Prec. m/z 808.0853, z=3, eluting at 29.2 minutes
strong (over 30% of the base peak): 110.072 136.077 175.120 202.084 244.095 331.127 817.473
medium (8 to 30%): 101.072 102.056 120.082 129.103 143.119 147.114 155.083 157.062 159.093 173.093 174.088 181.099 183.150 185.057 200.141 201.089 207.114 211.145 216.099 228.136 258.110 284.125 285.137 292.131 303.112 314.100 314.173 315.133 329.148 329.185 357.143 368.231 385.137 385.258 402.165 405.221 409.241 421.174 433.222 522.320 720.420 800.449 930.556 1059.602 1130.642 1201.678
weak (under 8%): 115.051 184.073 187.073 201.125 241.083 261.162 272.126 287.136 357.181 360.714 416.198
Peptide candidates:
* SNEAYQEATNIAAELPPTHPIR, 99%
PTMs: none; Theoretical neutral mass: 2421.1925 Da; Precursor mass error: +17.2 ppm; Matched intensity: 80%; Backbone bonds with an ion: 12 of 21; Protein match: 14-3-3 protein epsilon (CSKR_111841, A0A8T1MKP5); Location: 148-169; Taxon: Clonorchis sinensis; Neutral mass: 2421.234 Da
Assigned peaks:
mz,ion
101.07,Imm-Q
102.06,Imm-E
110.07,Imm-H
136.08,Imm-Y
155.08,int. AT-H2O
173.09,int. AT
174.09,a2
175.12,y1
183.15,int. LP-CO
184.07,b2-H2O
185.06,b2-NH3
200.14,int. NI-CO
201.09,int. EA
202.08,b2
211.15,int. LP
216.10,int. TN
228.14,int. NI
244.10,int. NE
258.11,int. QE
272.13,int. AAE
287.14,int. ATN
292.13,int. YQ
314.10,b3-NH3
314.17,int. AEL
315.13,int. NEA
329.15,int. QEA
329.19,int. TNI
331.13,b3
360.71,y6++
368.23,y3-NH3
385.14,b4-NH3
385.26,y3
402.17,b4
409.24,y7++
421.17,int. YQE
433.22,int. PPTH
522.32,y4
720.42,y6
800.45,y7-NH3
817.47,y7
930.56,y8
1059.60,y9
1130.64,y10
1201.68,y11

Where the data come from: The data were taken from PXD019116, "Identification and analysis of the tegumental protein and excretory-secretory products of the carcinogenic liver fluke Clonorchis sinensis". Species in the dataset: Rattus norvegicus and Clonorchis sinensis. Experimental condition: time: adult stage. Protease: trypsin. MS instrument: LTQ Orbitrap Elite.